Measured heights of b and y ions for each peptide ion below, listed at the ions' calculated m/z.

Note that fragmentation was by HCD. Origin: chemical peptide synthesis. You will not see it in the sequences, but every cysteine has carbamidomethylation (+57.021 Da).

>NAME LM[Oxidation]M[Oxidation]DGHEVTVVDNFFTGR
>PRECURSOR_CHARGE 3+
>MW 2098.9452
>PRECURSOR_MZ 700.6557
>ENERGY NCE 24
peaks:
175.119 ... 23 y(1)
232.140 ... 9 y(2)
261.127 ... 15 b(2)
333.188 ... 21 y(3)
371.188 ... 8 y(6)++
408.162 ... 8 b(3)
423.660 ... 40 b(7)++
473.194 ... 38 b(8)++
478.235 ... 19 y(8)++
480.257 ... 60 y(4)
523.189 ... 8 b(4)
523.718 ... 69 b(9)++
573.252 ... 44 b(10)++
622.786 ... 20 b(11)++
627.325 ... 44 y(5)
680.300 ... 27 b(12)++
737.321 ... 12 b(13)++
741.368 ... 45 y(6)
789.389 ... 9 y(14)++
856.395 ... 100 y(7)
920.420 ... 24 y(16)++
945.380 ... 23 b(8)
955.463 ... 86 y(8)
993.938 ... 8 y(17)++
1046.428 ... 18 b(9)
1054.532 ... 28 y(9)
1145.497 ... 28 b(10)
1155.579 ... 22 y(10)
1244.565 ... 12 b(11)

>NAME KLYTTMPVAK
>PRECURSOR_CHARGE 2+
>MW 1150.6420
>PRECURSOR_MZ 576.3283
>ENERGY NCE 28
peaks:
147.113 ... 13 y(1)
218.150 ... 18 y(2)
242.186 ... 13 b(2)
317.218 ... 1 y(3)
405.250 ... 7 b(3)
414.271 ... 35 y(4)
418.223 ... 3 b(7)++
503.276 ... 2 b(9)++
506.297 ... 2 b(4)
545.312 ... 7 y(5)
607.345 ... 2 b(5)
646.359 ... 16 y(6)
738.385 ... 19 b(6)
747.407 ... 32 y(7)
910.470 ... 100 y(8)
934.507 ... 13 b(8)
1005.544 ... 10 b(9)
1023.554 ... 44 y(9)

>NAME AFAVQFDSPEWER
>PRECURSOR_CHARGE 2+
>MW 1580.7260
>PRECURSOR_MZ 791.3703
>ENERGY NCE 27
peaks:
175.119 ... 6 y(1)
219.113 ... 45 b(2)
290.150 ... 100 b(3)
304.162 ... 6 y(2)
389.218 ... 23 b(4)
490.241 ... 9 y(3)
517.277 ... 9 b(5)
597.265 ... 7 y(9)++
646.799 ... 4 y(10)++
664.345 ... 5 b(6)
682.318 ... 1 y(11)++
716.336 ... 28 y(5)
779.372 ... 2 b(7)
803.368 ... 39 y(6)
866.404 ... 2 b(8)
918.395 ... 41 y(7)
1065.464 ... 70 y(8)
1193.522 ... 68 y(9)
1292.591 ... 14 y(10)
1363.628 ... 9 y(11)

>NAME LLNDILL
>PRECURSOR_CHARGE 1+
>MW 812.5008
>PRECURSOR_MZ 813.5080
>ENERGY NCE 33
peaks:
227.175 ... 35 b(2)
245.186 ... 3 y(2)
341.218 ... 11 b(3)
456.245 ... 100 b(4)
569.329 ... 22 b(5)
682.413 ... 2 b(6)

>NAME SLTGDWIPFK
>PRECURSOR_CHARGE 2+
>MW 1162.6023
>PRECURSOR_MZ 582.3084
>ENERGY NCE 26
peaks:
147.113 ... 7 y(1)
201.123 ... 47 b(2)
294.181 ... 4 y(2)
302.171 ... 10 b(3)
391.234 ... 83 y(3)
474.219 ... 2 b(5)
482.250 ... 15 y(8)++
504.318 ... 7 y(4)
538.792 ... 2 y(9)++
660.299 ... 4 b(6)
690.397 ... 12 y(5)
773.383 ... 5 b(7)
805.424 ... 11 y(6)
862.446 ... 38 y(7)
963.493 ... 100 y(8)

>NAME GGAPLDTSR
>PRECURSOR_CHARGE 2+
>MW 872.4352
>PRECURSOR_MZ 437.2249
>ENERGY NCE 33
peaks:
115.050 ... 4 b(2)
175.119 ... 10 y(1)
186.087 ... 6 b(3)
262.151 ... 2 y(2)
283.140 ... 2 b(4)
344.685 ... 100 y(6)++
363.199 ... 24 y(3)
380.203 ... 3 y(7)++
478.226 ... 62 y(4)
591.310 ... 52 y(5)
688.362 ... 60 y(6)
759.400 ... 2 y(7)

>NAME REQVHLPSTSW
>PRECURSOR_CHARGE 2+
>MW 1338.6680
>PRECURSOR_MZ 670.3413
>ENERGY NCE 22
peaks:
205.097 ... 8 y(1)
292.129 ... 5 y(2)
382.214 ... 3 b(6)++
393.177 ... 2 y(3)
430.741 ... 3 b(7)++
474.257 ... 6 b(8)++
513.278 ... 7 b(4)
524.780 ... 14 b(9)++
568.296 ... 34 b(10)++
577.262 ... 76 y(5)
650.337 ... 22 b(5)
690.346 ... 17 y(6)
763.421 ... 100 b(6)
827.405 ... 7 y(7)
947.506 ... 2 b(8)
1048.553 ... 4 b(9)